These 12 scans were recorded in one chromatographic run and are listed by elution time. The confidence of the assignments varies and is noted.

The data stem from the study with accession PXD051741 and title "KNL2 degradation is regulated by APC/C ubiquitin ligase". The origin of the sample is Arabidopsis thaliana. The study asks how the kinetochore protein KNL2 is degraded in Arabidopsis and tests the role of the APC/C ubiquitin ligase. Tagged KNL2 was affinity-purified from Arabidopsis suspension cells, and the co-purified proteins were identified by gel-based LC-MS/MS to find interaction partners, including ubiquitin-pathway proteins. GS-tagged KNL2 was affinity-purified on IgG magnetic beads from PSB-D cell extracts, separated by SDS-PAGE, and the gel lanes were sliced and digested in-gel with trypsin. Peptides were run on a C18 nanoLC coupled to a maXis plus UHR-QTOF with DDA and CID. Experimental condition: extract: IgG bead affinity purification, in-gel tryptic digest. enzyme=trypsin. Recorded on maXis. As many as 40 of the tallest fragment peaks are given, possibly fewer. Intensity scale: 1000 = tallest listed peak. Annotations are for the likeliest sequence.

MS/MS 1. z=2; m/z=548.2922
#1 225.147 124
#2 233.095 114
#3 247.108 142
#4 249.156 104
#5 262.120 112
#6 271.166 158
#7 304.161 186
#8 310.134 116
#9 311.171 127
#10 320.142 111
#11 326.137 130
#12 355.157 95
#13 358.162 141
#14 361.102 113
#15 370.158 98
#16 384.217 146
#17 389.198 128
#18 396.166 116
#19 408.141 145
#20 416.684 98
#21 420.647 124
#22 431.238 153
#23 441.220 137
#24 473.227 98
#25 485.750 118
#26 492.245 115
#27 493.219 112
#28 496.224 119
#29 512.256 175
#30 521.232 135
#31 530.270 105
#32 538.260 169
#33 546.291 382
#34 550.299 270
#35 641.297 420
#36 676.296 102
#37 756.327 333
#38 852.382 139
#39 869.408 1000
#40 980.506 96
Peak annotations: 304.161 y2 +ER, 441.220 y3 +H, 512.256 y4 +A, 641.297 y5 +E, 756.327 y6 +D, 869.408 y7 +L, 370.158 y6-NH3^2, 852.382 y7-NH3, 358.162 int LDE
Peptide: IILDEAHER
Confidence: high

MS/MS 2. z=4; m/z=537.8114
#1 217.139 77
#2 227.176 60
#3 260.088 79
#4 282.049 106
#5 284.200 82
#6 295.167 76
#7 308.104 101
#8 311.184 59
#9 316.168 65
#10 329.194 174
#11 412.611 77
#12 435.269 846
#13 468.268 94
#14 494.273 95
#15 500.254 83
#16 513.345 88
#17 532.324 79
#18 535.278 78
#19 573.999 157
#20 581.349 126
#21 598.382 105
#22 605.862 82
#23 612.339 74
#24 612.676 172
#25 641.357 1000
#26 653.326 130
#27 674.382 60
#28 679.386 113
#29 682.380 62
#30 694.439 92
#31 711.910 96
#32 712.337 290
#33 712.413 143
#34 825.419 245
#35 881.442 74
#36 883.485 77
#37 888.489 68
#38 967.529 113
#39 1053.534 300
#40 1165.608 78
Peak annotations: 329.194 y3 +PGR, 598.382 y5 +LR, 435.269 y8^2 +SAL, 605.862 y11^2 +IID, 711.910 y13^2 +PD, 641.357 y18^3, 227.176 b2 +II, 284.200 b3 +G, 311.184 y3-H2O, 468.268 y4-NH3, 581.349 y5-NH3, 694.439 y6-NH3, 967.529 y9-NH3, 888.489 y16-H2O^2, 712.413 y13^2 iso1
Peptide: IIGATNRPDIIDSALLRPGR
Confidence: high

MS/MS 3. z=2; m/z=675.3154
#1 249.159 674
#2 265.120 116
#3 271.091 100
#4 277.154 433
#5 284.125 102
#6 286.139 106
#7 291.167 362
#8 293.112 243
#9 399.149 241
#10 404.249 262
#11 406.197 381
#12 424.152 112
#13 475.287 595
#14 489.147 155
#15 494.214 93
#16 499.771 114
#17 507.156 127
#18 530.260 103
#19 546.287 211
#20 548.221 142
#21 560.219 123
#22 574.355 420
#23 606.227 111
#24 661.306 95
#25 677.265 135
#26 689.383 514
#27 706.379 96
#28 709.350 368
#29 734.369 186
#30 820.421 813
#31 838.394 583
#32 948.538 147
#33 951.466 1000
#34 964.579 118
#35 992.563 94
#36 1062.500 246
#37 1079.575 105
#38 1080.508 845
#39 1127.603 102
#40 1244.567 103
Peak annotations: 546.287 y4, 709.350 y5 +Y, 838.394 y6 +E, 951.466 y7 +L, 271.091 b2 +[+26.0157]-ED, 399.149 b3 +Q, 1062.500 y8-NH3, 406.197 int LEY
Peptide: [+26.0157]-EDQLEYLEER
Confidence: moderate

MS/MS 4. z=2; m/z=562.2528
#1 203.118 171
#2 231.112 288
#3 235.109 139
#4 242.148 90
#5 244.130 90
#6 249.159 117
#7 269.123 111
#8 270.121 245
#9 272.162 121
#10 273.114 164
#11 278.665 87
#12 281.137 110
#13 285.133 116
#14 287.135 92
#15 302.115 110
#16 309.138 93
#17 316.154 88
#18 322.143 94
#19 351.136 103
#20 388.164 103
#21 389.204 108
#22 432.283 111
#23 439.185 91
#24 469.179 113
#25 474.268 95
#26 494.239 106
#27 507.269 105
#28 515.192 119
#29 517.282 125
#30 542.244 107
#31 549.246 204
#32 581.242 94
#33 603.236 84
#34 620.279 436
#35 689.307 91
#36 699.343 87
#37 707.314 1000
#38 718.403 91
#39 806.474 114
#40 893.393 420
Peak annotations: 549.246 y4, 620.279 y5 +A, 707.314 y6 +S, 893.393 y7 +W, 231.112 b2 +[+26.0157]-FG, 689.307 b6, 287.135 y2-NH3, 203.118 a2, 389.204 a3
Peptide: [+26.0157]-FGWSANMER
Confidence: high

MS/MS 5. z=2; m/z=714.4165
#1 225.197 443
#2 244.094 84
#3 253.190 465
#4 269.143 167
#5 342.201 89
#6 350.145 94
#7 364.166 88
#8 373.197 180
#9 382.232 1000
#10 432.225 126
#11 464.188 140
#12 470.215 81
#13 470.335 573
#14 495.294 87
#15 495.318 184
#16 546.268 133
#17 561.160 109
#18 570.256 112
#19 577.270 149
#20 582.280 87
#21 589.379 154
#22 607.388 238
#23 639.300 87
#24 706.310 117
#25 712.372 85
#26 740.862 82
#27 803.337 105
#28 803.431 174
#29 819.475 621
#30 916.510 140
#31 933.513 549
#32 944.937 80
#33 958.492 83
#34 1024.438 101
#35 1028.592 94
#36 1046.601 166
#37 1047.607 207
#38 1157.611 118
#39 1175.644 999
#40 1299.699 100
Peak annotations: 470.335 y4, 607.388 y5 +H, 819.475 y7 +PD, 933.513 y8 +N, 1046.601 y9 +I, 1175.644 y10 +E, 253.190 b2 +[+26.0157]-IL, 382.232 b3 +E, 495.318 b4 +I, 958.492 b8, 1028.592 y9-H2O, 1157.611 y10-H2O, 803.431 b7-H2O, 225.197 a2, 350.145 int PDH, 464.188 int NPDH, 1047.607 y9 iso1
Peptide: [+26.0157]-ILEINPDHPIIK
Confidence: high

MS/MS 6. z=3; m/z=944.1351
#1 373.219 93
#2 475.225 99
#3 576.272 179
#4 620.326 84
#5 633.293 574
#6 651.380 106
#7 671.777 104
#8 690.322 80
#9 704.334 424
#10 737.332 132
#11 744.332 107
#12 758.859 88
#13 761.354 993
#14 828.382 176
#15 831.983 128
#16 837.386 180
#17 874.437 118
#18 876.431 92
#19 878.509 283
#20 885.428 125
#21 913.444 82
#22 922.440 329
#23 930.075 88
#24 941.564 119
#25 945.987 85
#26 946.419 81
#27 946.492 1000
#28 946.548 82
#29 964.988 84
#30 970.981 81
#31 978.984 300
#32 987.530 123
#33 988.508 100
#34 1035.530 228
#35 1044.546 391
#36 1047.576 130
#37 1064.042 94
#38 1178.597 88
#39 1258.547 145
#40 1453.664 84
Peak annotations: 475.225 y4, 576.272 y5 +T, 633.293 y6 +G, 704.334 y7 +A, 761.354 y8 +G, 874.437 y9 +I, 987.530 y10 +L, 1044.546 y11 +G, 737.332 b14^2, 837.386 b16^2 +IS, 922.440 b18^2 +LG, 978.984 b19^2 +L, 1035.530 b20^2 +I, 1064.042 b21^2 +G, 1178.597 b24^2 +AGT, 744.332 y8-NH3, 671.777 b13-H2O^2, 828.382 b16-H2O^2, 913.444 b18-H2O^2
Peptide: LSHDTDSEVAM[+15.9949]SAIISLGLIGAGTNN[+0.9840]AR
Confidence: low
Also possible: LSHDTDSEVAM[+15.9949]SAIISLGLIGAGTN[+0.9840]NAR (low)
Species: Arabidopsis thaliana

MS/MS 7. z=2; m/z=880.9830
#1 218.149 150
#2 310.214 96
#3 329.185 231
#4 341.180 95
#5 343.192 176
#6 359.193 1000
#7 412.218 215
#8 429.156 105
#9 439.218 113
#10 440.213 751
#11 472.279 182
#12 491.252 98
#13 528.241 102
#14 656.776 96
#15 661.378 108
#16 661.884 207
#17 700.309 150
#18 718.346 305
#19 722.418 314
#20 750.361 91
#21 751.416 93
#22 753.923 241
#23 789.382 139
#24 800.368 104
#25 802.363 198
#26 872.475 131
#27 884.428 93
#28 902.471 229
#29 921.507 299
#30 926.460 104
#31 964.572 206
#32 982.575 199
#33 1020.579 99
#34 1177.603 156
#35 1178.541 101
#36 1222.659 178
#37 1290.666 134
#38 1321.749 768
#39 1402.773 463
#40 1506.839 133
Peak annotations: 359.193 y3 +PDK, 472.279 y4 +I, 722.418 y6 +HI, 982.575 y8 +FI, 1321.749 y11 +PEL, 661.378 y11^2, 1506.839 y13 +GQ, 753.923 y13^2, 440.213 b4, 926.460 b8, 1402.773 b12, 341.180 y3-H2O, 964.572 y8-H2O, 412.218 a4, 872.475 prec-NH3^2
Peptide: [+26.0157]-LDGQPELFIHIIPDK
Confidence: high

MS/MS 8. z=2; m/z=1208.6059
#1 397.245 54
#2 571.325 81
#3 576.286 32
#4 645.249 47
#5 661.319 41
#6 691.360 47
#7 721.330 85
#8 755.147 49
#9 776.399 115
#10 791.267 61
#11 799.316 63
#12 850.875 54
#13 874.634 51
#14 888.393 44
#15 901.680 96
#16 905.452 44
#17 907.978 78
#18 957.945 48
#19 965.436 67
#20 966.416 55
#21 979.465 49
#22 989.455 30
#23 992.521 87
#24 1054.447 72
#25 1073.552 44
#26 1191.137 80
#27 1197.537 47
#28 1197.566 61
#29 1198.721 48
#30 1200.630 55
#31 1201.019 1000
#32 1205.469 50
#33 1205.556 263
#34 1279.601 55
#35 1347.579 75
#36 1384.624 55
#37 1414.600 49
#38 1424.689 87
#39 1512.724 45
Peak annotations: 776.399 y7, 691.360 b6, 992.521 b9 +LTS
Peptide: LYETALLTSGFSLDEPNTFAAR
Confidence: low

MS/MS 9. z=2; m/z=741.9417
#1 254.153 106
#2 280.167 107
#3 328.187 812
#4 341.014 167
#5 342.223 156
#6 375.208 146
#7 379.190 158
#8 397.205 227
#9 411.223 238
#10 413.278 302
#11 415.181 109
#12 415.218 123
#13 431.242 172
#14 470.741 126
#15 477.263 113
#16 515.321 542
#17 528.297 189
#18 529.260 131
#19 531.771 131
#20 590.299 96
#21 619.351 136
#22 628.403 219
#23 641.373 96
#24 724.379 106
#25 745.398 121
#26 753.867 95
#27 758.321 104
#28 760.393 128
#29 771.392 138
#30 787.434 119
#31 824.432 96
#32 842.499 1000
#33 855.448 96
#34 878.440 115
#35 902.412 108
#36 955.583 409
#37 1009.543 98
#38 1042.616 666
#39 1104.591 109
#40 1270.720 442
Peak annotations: 515.321 y5, 628.403 y6 +L, 842.499 y8 +VD, 955.583 y9 +L, 1042.616 y10 +S, 1270.720 y12 +DI, 328.187 b3 +VLD, 413.278 int ISLV, 415.218 int SLVD
Peptide: VLDISLVDLPGITK
Confidence: very high

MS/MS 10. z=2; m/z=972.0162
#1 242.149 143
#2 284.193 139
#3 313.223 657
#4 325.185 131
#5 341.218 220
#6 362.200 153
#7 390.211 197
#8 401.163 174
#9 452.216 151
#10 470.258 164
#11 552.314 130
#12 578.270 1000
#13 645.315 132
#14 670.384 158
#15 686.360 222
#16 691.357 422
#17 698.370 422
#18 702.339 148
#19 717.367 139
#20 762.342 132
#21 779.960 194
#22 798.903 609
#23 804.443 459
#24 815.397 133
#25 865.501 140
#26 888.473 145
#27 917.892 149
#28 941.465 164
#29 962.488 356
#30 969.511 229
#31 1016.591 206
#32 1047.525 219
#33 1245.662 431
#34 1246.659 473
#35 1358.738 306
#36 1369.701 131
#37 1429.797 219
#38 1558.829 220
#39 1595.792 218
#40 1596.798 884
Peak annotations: 390.211 y3 +TNR, 578.270 y5 +GM, 691.357 y6 +I, 804.443 y7 +L, 1016.591 y9 +VL, 1245.662 y11 +NN[+0.9840], 1358.738 y12 +L, 1429.797 y13 +A, 1558.829 y14 +E, 698.370 b7, 1246.659 y11 iso1
Peptide: IDGVEALNN[+0.9840]VLLIGMTNR
Confidence: moderate
Also possible: IDGVEALN[+0.9840]NVLLIGMTNR (very low)

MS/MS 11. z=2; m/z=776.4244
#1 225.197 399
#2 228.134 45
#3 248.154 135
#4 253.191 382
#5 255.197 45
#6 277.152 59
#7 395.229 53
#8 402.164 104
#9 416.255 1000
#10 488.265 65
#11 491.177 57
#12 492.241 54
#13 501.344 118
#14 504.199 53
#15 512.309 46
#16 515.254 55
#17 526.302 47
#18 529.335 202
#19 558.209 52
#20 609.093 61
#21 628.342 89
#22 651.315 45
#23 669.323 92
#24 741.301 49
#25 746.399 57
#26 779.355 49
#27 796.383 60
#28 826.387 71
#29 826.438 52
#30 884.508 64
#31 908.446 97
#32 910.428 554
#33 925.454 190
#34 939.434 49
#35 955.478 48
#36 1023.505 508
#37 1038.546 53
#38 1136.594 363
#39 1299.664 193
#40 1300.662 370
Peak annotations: 395.229 y3 +FTK, 796.383 y7, 910.428 y8 +N, 1023.505 y9 +L, 1136.594 y10 +L, 1299.664 y11 +Y, 253.191 b2 +[+26.0157]-LL, 416.255 b3 +Y, 529.335 b4 +L, 779.355 y7-NH3, 225.197 a2, 501.344 a4, 228.134 int LN, 277.152 int LY, 402.164 int QGES
Peptide: [+26.0157]-LLYLLNQGESFTK
Confidence: high
Species: Arabidopsis thaliana

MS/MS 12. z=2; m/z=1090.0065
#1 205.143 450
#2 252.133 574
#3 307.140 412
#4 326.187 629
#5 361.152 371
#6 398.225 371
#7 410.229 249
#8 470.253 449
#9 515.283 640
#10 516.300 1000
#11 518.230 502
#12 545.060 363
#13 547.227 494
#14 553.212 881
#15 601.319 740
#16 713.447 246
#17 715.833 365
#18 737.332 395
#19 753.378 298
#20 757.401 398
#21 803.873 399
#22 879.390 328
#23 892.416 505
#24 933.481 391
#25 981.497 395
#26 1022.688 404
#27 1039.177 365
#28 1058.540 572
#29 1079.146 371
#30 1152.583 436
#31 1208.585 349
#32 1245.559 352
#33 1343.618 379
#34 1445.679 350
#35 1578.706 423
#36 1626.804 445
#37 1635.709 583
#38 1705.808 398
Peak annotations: 307.140 y2 +C[+57.0215]K, 553.212 y4 +DM, 1578.706 y14, 1635.709 y15 +G, 326.187 b2 +[+26.0157]-IW, 601.319 b5 +AFG, 1626.804 b15
Peptide: [+26.0157]-IWAFGPETTGPNMVVDMC[+57.0215]K
Confidence: very low